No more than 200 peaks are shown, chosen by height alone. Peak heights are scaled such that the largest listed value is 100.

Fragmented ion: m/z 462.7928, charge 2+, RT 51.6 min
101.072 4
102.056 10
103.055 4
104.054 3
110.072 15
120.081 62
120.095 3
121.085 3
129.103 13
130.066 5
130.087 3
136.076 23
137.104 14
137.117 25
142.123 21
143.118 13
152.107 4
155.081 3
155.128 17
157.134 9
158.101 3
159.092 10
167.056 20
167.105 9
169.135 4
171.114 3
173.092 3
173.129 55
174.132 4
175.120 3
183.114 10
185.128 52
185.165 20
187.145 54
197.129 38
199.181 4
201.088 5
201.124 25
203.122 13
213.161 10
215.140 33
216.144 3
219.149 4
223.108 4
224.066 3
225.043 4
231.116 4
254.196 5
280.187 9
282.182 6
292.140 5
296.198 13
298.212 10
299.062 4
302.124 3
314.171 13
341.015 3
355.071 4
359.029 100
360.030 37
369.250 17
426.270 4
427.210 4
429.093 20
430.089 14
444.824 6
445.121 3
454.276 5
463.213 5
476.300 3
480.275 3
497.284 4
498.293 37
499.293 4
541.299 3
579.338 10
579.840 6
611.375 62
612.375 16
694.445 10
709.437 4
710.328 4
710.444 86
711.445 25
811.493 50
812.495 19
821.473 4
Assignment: ITVLEALR[+10.0083]
Conf.: very strong, 99%
Theoretical neutral mass: 923.5679 Da | Precursor mass error: +3.4 ppm | Bond coverage: 7 of 7 | Precursor neutral mass: 923.571 Da
Identified fragments: imm. E (102.056), y1 (185.128), a2 (187.145), b2-H2O (197.129), b2 (215.140), b2 isotope (216.144), b3-H2O (296.198), y2 (298.212), internal LEA (314.171), y3 (369.250), parent-NH3++ (454.276), y4 (498.293), y4 isotope (499.293), y5 (611.375), y5 isotope (612.375), y6 (710.444), y6 isotope (711.445), y7 (811.493), y7 isotope (812.495)

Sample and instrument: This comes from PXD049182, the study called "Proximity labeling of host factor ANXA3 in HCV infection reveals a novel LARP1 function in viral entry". Sample details: organism: Homo sapiens; hepatitis C virus; strain: Huh7.5; material: cell lysate streptavidin pull-down; extract: biotinylated proteins, streptavidin enrichment, in-gel trypsin digest. Digestion: trypsin. Precursors were fragmented using HCD; instrument: Q Exactive.